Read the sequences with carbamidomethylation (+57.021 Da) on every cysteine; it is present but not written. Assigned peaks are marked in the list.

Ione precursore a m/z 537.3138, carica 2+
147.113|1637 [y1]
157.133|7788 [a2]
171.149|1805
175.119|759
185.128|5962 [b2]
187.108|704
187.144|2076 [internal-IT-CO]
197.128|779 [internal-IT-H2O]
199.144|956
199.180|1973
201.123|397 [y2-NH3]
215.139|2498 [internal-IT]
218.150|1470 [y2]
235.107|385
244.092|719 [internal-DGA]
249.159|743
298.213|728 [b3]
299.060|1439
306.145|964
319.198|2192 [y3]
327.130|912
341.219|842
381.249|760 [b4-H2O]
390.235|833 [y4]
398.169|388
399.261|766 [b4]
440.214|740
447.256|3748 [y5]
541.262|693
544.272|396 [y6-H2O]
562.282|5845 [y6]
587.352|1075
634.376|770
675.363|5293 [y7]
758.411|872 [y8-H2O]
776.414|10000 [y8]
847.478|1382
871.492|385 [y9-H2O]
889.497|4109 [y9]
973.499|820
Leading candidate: ALITIDGATAK (prob. 99%)
Mods: none; Chemical formula: C47H84N12O16; Matched intensity: 77%; Bond coverage: 9 of 10; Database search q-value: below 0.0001; Order taken from the database: A1-L2

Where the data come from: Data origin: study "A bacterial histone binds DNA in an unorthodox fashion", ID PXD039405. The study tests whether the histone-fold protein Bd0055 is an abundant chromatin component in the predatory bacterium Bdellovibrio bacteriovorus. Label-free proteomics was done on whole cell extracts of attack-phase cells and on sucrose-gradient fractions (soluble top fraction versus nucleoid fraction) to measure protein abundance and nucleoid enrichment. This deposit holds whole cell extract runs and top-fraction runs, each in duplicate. Sample conditions: organism: Bdellovibrio bacteriovorus; material: cells; extract: whole cell extract; method: Q Exactive, HCD, 120 min gradient. The digestion used trypsin. Ions fragmented via HCD.